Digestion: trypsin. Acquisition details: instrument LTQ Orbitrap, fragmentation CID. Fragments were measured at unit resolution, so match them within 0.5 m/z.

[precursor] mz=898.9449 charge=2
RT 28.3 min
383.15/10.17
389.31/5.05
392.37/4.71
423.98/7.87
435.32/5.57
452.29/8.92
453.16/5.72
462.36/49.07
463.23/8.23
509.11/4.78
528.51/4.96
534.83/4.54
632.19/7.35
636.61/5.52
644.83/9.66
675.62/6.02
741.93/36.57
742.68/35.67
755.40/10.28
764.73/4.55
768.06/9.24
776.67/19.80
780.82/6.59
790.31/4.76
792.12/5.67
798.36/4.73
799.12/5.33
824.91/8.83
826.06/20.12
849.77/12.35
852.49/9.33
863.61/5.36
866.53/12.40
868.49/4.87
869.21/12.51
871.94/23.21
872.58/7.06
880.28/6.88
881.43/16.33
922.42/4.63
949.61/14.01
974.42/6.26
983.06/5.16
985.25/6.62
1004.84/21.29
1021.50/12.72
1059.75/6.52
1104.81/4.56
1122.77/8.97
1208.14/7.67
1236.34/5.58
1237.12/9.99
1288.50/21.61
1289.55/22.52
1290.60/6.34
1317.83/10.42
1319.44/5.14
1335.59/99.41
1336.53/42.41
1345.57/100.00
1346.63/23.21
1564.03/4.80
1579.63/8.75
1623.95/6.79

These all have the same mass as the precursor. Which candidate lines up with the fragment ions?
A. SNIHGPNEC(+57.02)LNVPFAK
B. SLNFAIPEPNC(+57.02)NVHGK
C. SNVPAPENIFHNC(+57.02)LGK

SNIHGPNEC(+57.02)LNVPFAK, choice A.

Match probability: 99%
Fragment ions:
435.32 b4-NH3+
452.29 b4+
462.36 y4+
463.23 y4+ iso1
509.11 b5+
644.83 y11++
741.93 y13++
798.36 y14++
826.06 b15++
1236.34 b11+
1288.50 y11+
1335.59 b12+
1336.53 b12+ iso1
1345.57 y12+
1346.63 y12+ iso1
1579.63 b14+